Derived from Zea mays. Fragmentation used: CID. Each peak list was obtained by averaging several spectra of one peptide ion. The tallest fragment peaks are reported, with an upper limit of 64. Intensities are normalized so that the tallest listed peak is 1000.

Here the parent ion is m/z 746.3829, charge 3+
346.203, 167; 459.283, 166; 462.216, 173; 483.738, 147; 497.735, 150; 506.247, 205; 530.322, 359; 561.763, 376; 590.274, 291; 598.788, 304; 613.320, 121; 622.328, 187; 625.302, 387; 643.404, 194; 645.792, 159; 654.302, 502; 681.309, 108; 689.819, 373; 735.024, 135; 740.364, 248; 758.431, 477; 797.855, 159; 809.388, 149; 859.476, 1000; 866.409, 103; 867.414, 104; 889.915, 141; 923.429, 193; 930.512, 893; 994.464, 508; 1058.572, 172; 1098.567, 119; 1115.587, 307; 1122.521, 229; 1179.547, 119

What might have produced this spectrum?
- VM[Oxidation]IHQPSGGAQGQATDIAIQAK (99%)

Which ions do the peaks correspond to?
ion	m/z
y3+	346.203
y4+	459.283
b9++	462.216
b10++	497.735
y5+	530.322
b11++	561.763
b12++	590.274
y12-H2O++	613.320
y12++	622.328
b5+	625.302
y6+	643.404
b13-NH3++	645.792
b13++	654.302
b14-NH3++	681.309
b14++	689.819
y7+	758.431
b16++	797.855
b7+	809.388
y8+	859.476
b8+	866.409
b8+ 13C	867.414
b18++	889.915
b9+	923.429
y9+	930.512
b10+	994.464
y10+	1058.572
y11-NH3+	1098.567
y11+	1115.587
b11+	1122.521
b12+	1179.547

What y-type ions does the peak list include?
y3, y4, y5, y6, y7, y8, y9, y10, y11 and y12.

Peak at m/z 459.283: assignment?
It is y4+ at m/z 459.283: the last 4 residues (IQAK), charge 1+.

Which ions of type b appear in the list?
b5, b7, b8, b9, b10, b11, b12, b13, b14, b16 and b18.

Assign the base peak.
m/z 859.476 is identified as y8+, representing the last 8 residues (TDIAIQAK), charge 1+.